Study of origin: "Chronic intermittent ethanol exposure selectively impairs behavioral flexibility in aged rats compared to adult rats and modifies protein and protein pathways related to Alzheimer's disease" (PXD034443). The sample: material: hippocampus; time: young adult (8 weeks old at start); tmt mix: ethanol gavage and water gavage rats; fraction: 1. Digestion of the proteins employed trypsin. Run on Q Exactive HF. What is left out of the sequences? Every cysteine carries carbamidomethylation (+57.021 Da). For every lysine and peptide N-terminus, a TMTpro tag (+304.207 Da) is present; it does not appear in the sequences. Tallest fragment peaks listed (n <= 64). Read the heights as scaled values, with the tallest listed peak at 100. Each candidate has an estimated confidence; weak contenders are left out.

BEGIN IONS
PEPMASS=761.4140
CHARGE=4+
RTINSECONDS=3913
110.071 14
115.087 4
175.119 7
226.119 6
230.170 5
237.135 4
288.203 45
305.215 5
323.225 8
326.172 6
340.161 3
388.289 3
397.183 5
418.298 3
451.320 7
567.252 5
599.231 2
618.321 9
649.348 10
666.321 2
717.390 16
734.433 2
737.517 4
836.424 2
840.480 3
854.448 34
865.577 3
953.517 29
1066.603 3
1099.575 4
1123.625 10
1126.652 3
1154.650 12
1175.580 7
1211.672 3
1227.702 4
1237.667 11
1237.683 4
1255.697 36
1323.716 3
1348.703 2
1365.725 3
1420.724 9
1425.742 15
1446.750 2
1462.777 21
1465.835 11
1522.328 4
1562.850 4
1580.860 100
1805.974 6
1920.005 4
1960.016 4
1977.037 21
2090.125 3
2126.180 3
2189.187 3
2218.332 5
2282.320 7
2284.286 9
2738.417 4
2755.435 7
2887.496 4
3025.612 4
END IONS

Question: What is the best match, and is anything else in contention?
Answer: KQCETPLDPQNGIVHVNTDIR [very strong, 99%]

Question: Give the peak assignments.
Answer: H immonium = 110.07; y1 = 175.12; internal PQ = 226.12; internal VH = 237.14; y2 = 288.20; cleaved tag = 305.22; internal PLD = 326.17; internal PQN = 340.16; internal PQNG = 397.18; y5 = 618.32; y6 = 717.39; b1 = 737.52; y7 = 854.45; b2 = 865.58; y8 = 953.52; y9 = 1066.60; y10 = 1123.63; a4 = 1126.65; b4 = 1154.65; a5 = 1227.70; y11 = 1237.67; b5-H2O = 1237.68; b5 = 1255.70; y12-NH3 = 1348.70; y12 = 1365.73; y13 = 1462.78; b7 = 1465.84; b8-H2O = 1562.85; b8 = 1580.86; b10 = 1805.97; b11 = 1920.01; b12-NH3 = 1960.02; b12 = 1977.04; b13 = 2090.13; b14 = 2189.19; b19-NH3 = 2738.42; b19 = 2755.44

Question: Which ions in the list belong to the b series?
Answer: b1, b2, b4, b5, b7, b8, b10, b11, b12, b13, b14 and b19.